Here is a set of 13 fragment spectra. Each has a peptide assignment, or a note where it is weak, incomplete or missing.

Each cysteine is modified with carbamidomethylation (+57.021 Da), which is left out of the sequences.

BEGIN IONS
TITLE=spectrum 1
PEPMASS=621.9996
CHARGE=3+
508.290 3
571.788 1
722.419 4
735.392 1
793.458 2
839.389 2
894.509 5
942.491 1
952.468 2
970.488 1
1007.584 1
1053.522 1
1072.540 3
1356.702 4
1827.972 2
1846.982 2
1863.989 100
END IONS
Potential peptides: {"SSHHHGLTITAK[hydroxyisobutyryl]LYGR": 0.40}
Peak identities: 1863.989 (precursor), 894.509 (y7), 722.419 (y5), 1356.702 (b12), 508.290 (y4), 793.458 (y6), 952.468 (b9-H2O), 839.389 (b8-H2O), 571.788 (b11++), 735.392 (b13++), 1053.522 (b10-H2O), 942.491 (a9), 970.488 (b9), 1007.584 (y8)

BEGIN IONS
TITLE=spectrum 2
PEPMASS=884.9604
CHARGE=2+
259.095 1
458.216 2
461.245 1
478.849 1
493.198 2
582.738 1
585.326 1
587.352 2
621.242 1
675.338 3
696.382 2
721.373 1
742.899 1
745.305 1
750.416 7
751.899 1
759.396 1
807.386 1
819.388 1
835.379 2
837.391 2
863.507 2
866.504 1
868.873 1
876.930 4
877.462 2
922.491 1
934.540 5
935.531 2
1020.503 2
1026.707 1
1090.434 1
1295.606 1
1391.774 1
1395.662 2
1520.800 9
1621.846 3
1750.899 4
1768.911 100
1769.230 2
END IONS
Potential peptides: {"FTEDQK[hydroxyisobutyryl]AIYEAVLR": 0.90}
Modified residues: hydroxyisobutyrylation on K6
Formula: C80H125N19O26
Intensity explained: 76%
Order not fixed by the main ion series: Q5-K6, E10-R14
Peak identities: 1768.911 (precursor), 1520.800 (y12), 750.416 (y6), 934.540 (y8), 1621.846 (y13), 863.507 (y7), 587.352 (y5), 493.198 (b4), 696.382 (y11++), 835.379 (b6), 1391.774 (y11), 751.899 (y12-H2O++), 807.386 (a6)

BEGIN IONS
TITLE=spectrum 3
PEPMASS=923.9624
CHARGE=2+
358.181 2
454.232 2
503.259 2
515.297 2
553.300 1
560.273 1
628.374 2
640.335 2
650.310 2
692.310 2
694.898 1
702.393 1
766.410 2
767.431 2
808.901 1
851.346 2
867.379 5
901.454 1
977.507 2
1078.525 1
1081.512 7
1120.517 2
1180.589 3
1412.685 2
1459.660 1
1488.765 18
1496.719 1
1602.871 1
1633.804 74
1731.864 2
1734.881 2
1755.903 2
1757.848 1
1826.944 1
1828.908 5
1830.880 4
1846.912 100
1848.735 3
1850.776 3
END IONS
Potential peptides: {"NVPENLVK[hydroxyisobutyryl]CFGEQAR": 0.40}
Peak identities: 1846.912 (precursor), 1633.804 (y13), 1081.512 (y8), 867.379 (y7), 1180.589 (y9), 454.232 (internal-PENL), 503.259 (y4), 767.431 (internal-PENLVK[hydroxyisobutyryl]), 650.310 (b6-NH3), 766.410 (b7), 553.300 (internal-PENLV)

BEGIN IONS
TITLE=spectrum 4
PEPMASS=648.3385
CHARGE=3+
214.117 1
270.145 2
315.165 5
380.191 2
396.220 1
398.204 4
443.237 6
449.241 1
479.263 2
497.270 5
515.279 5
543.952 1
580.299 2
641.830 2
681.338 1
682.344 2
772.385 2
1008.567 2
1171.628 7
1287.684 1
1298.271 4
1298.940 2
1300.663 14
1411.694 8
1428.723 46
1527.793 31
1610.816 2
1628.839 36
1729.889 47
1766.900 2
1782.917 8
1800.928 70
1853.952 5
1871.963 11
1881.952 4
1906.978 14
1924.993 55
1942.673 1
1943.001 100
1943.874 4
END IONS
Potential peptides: {"AAATTVQEYLK[hydroxyisobutyryl]THPGNR": 0.90}
Modified residues: hydroxyisobutyrylation on K11
Formula: C84H135N25O28
Intensity explained: 81%
Order not fixed by the main ion series: L10-K11, P14-R17
Peak identities: 1943.001 (precursor), 1800.928 (y15), 1729.889 (y14), 1428.723 (y11), 1628.839 (y13), 1527.793 (y12), 1300.663 (y10), 1871.963 (y16), 1782.917 (y15-H2O), 1411.694 (y11-NH3), 1171.628 (y9), 443.237 (y4), 497.270 (b6-H2O), 315.165 (b4), 1853.952 (y16-H2O), 515.279 (b6), 398.204 (b5-H2O), 580.299 (y5), 1008.567 (y8), 772.385 (b8), 1610.816 (y13-H2O), 641.830 (y10-H2O++), 214.117 (b3), 681.338 (y6)

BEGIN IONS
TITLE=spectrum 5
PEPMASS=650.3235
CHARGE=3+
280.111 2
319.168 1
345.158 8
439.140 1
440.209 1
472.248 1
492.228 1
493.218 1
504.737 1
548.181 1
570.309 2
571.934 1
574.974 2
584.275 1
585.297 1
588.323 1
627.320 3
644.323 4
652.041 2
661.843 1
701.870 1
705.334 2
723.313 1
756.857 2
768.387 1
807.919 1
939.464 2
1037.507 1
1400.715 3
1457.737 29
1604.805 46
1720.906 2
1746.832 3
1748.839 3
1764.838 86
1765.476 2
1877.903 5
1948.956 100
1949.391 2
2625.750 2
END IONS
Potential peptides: {"ALCFGDQK[hydroxyisobutyryl]FNLHEVGK": 0.40}
Peak identities: 1948.956 (precursor), 1764.838 (y14), 1604.805 (y13), 1457.737 (y12), 345.158 (b3), 1877.903 (y15), 644.323 (precursor-H2O+++), 1746.832 (y14-H2O), 1400.715 (y11), 939.464 (y15++), 570.309 (y9-H2O++), 472.248 (y8++), 492.228 (b4)

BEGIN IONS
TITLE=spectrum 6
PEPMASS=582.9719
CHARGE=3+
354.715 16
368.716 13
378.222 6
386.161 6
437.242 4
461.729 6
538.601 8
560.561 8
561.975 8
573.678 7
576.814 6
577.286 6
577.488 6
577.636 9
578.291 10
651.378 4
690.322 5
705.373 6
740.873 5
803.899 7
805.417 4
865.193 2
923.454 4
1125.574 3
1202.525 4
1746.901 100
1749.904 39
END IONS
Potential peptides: {"HKPM[Oxidation]LIDMNK[hydroxyisobutyryl]VYR": 0.35, "HKPMLIDM[Oxidation]NK[hydroxyisobutyryl]VYR": 0.05}
The fragments leave the site open.
Peak identities under the best match: 1746.901 (precursor), 368.716 (b6++), 577.286 (precursor-NH3+++), 705.373 (b11++), 805.417 (y12++), 651.378 (y4)

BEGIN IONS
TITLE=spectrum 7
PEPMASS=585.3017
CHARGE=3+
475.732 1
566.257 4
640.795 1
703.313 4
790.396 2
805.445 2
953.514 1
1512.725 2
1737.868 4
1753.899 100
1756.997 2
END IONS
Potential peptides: {"K[hydroxyisobutyryl]LKDYAFVHFEDR": 0.25, "KLK[hydroxyisobutyryl]DYAFVHFEDR": 0.15}
The fragments leave the site open.
Peak identities under the best match: 1753.899 (precursor), 566.257 (y4), 703.313 (y5), 805.445 (b6), 790.396 (b12++), 640.795 (y10-H2O++)

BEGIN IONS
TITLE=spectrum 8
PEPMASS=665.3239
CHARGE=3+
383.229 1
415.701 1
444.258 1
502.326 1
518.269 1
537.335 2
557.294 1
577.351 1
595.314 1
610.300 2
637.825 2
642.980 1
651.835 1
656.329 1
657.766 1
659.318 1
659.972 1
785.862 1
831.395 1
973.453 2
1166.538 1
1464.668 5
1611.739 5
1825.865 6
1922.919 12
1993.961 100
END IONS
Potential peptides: {"APK[hydroxyisobutyryl]FFQEVMHEFQNR": 0.40}
Peak identities: 1993.961 (precursor), 1922.919 (y14), 1825.865 (y13), 1464.668 (y11), 1611.739 (y12), 415.701 (y6++), 659.318 (precursor-H2O+++), 383.229 (b3)

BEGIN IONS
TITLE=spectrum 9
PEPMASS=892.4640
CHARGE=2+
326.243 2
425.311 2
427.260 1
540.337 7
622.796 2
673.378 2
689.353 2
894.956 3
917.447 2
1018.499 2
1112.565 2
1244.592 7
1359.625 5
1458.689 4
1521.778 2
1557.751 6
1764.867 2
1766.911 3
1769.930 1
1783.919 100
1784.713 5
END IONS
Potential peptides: {"LLVVDPETDEHFK[hydroxyisobutyryl]R": 0.85}
Modified residues: hydroxyisobutyrylation on K13
Formula: C80H126N20O26
Intensity explained: 87%
Order not fixed by the main ion series: P6-E7, D9-E10, H11-R14
Peak identities: 1783.919 (precursor), 1244.592 (y9), 540.337 (b5), 1557.751 (y12), 1359.625 (y10), 1458.689 (y11), 917.447 (y6), 326.243 (b3), 622.796 (y9++), 673.378 (y4), 425.311 (b4), 1018.499 (y7)

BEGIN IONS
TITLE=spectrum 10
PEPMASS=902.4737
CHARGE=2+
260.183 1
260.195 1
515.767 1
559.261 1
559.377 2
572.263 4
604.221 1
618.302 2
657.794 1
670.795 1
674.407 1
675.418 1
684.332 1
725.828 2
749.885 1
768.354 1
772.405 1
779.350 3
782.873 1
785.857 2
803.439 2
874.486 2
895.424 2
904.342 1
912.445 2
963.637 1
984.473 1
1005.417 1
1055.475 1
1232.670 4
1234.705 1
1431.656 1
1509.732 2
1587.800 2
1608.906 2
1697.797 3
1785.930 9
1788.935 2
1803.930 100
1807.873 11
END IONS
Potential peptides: {"SLQDQGSK[hydroxyisobutyryl]AEDSVLLK": 0.40}
Peak identities: 1803.930 (precursor), 572.263 (b5), 1232.670 (y11), 803.439 (y7), 912.445 (b8-H2O), 874.486 (y8), 559.377 (y5), 1431.656 (b13), 657.794 (b12-H2O++), 260.195 (y2), 984.473 (b9-NH3), 674.407 (y6)

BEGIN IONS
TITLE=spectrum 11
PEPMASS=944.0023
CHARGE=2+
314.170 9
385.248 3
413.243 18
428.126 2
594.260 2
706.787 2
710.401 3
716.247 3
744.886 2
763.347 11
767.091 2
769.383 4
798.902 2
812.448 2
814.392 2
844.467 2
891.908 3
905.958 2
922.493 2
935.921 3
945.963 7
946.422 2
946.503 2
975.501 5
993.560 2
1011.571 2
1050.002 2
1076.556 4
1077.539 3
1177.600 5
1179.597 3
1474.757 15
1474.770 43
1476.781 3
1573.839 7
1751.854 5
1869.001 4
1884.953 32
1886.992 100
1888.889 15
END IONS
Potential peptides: {"AEIVPVTTTVLDDK[hydroxyisobutyryl]GDK": 0.30, "AEIVPVTTTVLDDKGDK[hydroxyisobutyryl]": 0.10}
The fragments leave the site open.
Peak identities under the best match: 1886.992 (precursor), 1474.770 (y13), 413.243 (b4), 763.347 (y6), 314.170 (b3), 1573.839 (y14), 975.501 (y8), 1177.600 (y10), 1076.556 (y9), 710.401 (b7), 385.248 (a4), 993.560 (b10-H2O), 1011.571 (b10)

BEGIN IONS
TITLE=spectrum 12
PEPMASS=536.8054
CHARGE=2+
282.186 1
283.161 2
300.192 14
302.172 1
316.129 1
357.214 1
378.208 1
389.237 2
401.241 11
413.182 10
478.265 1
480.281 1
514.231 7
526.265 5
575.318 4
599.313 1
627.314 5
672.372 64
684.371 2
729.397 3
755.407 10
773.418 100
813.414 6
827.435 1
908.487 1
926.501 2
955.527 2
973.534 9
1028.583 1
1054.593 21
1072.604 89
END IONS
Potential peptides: {"VK[Lactyl]TPWELK": 0.90}
Modified residues: lactylation on K2
Formula: C51H81N11O14
Intensity explained: 91%
Order not fixed by the main ion series: none
Peak identities: 773.418 (y6), 1072.604 (precursor), 672.372 (y5), 300.192 (b2), 401.241 (b3), 413.182 (internal-PWE), 755.407 (y6-H2O), 973.534 (y7), 514.231 (internal-TPWE), 813.414 (b6), 526.265 (internal-PWEL), 575.318 (y4), 926.501 (b7), 955.527 (y7-H2O), 684.371 (b5), 283.161 (b2-NH3), 389.237 (y3), 302.172 (internal-K[Lactyl]T), 316.129 (internal-WE), 478.265 (y7-H2O++), 480.281 (b4-H2O), 908.487 (b7-H2O), 378.208 (y6-H2O++)

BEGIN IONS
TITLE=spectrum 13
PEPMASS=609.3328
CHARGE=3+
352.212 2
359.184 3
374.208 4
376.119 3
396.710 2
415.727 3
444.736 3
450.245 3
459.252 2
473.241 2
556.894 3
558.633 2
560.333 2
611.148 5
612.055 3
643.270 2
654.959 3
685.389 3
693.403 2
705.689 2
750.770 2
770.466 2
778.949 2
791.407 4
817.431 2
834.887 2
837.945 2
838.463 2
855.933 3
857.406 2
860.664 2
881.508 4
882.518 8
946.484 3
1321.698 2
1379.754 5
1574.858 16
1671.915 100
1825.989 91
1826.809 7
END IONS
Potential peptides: {"GPPPRPDLDPKLYFK[hydroxyisobutyryl]": 0.65, "GPPPRPDLDPK[hydroxyisobutyryl]LYFK": 0.25}
The fragments leave the site open.
Peak identities under the best match: 1671.915 (y13), 1574.858 (y12), 881.508 (y6), 415.727 (b8++), 359.184 (b7++), 473.241 (b9++), 1321.698 (y10)

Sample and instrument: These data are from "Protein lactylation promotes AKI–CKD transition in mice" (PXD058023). Species of origin: Mus musculus. Enzyme used for proteolysis: trypsin. Instrument for these spectra: timsTOF Pro. Where isotope peaks gave a fragment's charge, it was converted to its singly charged m/z.